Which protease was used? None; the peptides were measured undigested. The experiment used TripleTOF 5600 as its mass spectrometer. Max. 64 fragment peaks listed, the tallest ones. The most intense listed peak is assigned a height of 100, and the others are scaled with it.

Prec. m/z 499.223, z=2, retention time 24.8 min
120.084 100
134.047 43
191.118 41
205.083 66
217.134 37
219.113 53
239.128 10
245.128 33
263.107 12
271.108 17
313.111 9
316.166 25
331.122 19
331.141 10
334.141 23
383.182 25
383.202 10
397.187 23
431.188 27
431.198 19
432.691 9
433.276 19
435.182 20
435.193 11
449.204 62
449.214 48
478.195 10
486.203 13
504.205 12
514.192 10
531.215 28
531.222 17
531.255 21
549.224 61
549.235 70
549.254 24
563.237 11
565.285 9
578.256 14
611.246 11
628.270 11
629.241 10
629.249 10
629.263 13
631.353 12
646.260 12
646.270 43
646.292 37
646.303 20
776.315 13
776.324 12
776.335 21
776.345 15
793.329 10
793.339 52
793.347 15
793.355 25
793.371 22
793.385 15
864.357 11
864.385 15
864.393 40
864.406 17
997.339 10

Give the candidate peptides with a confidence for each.
AFDTNPFAD (0.90)

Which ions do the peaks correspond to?
| m/z | ion |
|---|---|
| 134.05 | y1 |
| 191.12 | a2 |
| 205.08 | y2 |
| 219.11 | b2 |
| 316.17 | PFA internal |
| 334.14 | b3 |
| 431.19 | y4-H2O |
| 435.18 | b4 |
| 449.20 | y4 |
| 478.20 | FDTN internal |
| 531.22 | b5-H2O |
| 549.24 | b5 |
| 563.24 | y5 |
| 628.27 | b6-H2O |
| 629.26 | b6-NH3 |
| 646.29 | b6 |
| 776.32 | b7-NH3 |
| 793.36 | b7 |
| 864.39 | b8 |

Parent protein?
Secretory carrier-associated membrane protein 2 (SCAMP2, O15127), residues 3 to 11.

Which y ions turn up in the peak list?
y1, y2, y4 and y5.